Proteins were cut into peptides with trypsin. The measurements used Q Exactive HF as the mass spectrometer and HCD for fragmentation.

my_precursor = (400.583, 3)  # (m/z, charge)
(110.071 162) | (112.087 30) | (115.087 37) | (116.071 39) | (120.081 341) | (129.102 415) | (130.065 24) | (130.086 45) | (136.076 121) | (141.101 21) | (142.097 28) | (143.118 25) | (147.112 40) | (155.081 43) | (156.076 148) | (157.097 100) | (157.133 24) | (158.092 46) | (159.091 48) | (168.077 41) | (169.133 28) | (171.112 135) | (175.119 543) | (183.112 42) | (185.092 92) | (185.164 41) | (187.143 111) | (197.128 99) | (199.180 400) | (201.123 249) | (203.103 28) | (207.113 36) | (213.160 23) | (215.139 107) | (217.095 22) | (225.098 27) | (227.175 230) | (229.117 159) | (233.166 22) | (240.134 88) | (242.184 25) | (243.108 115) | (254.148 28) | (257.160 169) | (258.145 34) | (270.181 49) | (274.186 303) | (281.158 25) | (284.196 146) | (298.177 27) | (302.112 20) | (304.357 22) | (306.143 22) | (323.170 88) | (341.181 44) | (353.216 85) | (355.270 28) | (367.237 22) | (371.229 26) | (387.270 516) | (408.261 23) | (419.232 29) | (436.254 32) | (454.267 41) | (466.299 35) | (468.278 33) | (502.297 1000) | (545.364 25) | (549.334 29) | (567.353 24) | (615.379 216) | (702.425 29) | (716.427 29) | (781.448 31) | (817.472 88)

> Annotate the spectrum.
y4 502.30
y1 175.12
y3 387.27
internal-GV-CO 129.10
a2 199.18
y2 274.19
internal-VT 201.12
b2 227.18
y5 615.38
y2-NH3 257.16
internal-LD 229.12
b3 284.20
internal-IG 171.11
internal-TL-CO 187.14
internal-TL 215.14
internal-GV 157.10
internal-TL-H2O 197.13
internal-TT-H2O 185.09
y7 817.47
internal-GVT-H2O 240.13
internal-IGV 270.18
y1-NH3 158.09
internal-VT-H2O 183.11
internal-IV-CO 185.16
b5-H2O 466.30
internal-GVT 258.15
imm. R-NH3 112.09
y6 716.43
internal-TT 203.10
internal-IGVT 371.23
internal-IG-CO 143.12
b6-H2O 567.35
internal-IV 213.16

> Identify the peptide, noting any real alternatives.
1) IIGVTTLDIVR [confident, 99%]